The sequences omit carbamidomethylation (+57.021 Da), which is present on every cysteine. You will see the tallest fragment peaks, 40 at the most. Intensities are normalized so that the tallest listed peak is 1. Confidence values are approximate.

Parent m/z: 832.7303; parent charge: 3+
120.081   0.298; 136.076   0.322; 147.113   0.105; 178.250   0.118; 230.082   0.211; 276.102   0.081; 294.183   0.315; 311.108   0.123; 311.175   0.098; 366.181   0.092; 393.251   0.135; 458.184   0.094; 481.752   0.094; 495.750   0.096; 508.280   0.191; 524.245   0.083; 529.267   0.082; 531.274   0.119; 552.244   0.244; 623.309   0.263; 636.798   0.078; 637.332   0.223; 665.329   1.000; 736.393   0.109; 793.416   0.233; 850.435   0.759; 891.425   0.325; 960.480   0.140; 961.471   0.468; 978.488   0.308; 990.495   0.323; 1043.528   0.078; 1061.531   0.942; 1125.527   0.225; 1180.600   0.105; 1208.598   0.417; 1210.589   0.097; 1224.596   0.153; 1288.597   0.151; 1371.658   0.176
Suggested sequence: GELDHLPEVAFYM(ox)QGGIDDVFK
Estimated probability: 0.99
Could also be: none
Monoisotopic mass: 2495.1679 Da
Mass error: +0.5 ppm
Intensity explained: 91%
Backbone bonds with an ion: 16 of 21
Source protein: ATP synthase subunit beta, mitochondrial (atp-2, P46561)
Measured neutral mass: 2495.169 Da
What each peak is: 120.081 (Imm-F); 136.076 (Imm-Y); 147.113 (y1); 276.102 (internal M(ox)Q); 294.183 (y2); 311.108 (internal YM(ox)); 366.181 (internal LDH); 393.251 (y3); 495.750 (b9++); 508.280 (y4); 524.245 (a5); 531.274 (b10++); 552.244 (b5); 623.309 (y5); 637.332 (a6); 665.329 (b6); 736.393 (y6); 793.416 (y7); 850.435 (y8); 891.425 (b8); 960.480 (y9-H2O); 961.471 (y9-NH3); 978.488 (y9); 990.495 (b9); 1043.528 (b10-H2O); 1061.531 (b10); 1125.527 (y10); 1180.600 (a11); 1208.598 (b11); 1224.596 (y11-CH4SO); 1288.597 (y11); 1371.658 (b12)

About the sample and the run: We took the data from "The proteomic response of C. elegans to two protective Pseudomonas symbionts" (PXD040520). In terms of species, the sample is from Caenorhabditis elegans. Sample conditions: material: whole body; genotype: wild type; treatment: Pseudomonas lurida MYb11; time: 12 h post L4 (young adult); medium: peptone-free medium plates. Digested with trypsin. Setup: Orbitrap Fusion Lumos, HCD.